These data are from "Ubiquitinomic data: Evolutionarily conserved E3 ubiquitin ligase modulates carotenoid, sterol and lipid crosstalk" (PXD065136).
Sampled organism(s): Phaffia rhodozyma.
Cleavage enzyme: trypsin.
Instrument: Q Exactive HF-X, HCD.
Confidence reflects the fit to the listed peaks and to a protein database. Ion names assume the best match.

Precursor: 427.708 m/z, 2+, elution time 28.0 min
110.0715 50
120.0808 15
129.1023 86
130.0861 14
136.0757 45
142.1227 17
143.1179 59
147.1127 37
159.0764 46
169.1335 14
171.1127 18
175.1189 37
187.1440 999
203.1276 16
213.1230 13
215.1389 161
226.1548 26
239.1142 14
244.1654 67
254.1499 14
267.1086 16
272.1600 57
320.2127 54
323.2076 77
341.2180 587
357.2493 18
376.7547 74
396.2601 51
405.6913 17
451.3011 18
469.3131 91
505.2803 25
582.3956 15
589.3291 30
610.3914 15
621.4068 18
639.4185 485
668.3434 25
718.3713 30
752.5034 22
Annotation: 147.1127 y(1) +K, 505.2803 y(4) +VQM, 668.3434 y(5) +Y, 129.1023 y(1)-H2O, 130.0861 y(1)-NH3, 159.0764 a(2), 136.0757 immonium Y
Match: DAYVQMK
Confidence: probable
Share of listed intensity explained: 8%
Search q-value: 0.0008
Protein match: FOG: RRM domain (A0A0F7SUX4)
Taxon: Phaffia rhodozyma
Precursor neutral mass: 853.401 Da
Order not shown by the fragments: D1-A2, V4-M6
Probable second peptide in the scan: TLGIKPPK [z=2] - 215.1389 b(2), 244.1654 y(2), 272.1600 b(3), 341.2180 y(3), 469.3131 y(4), 582.3956 y(5), 610.3914 b(6), 639.4185 y(6), 752.5034 y(7)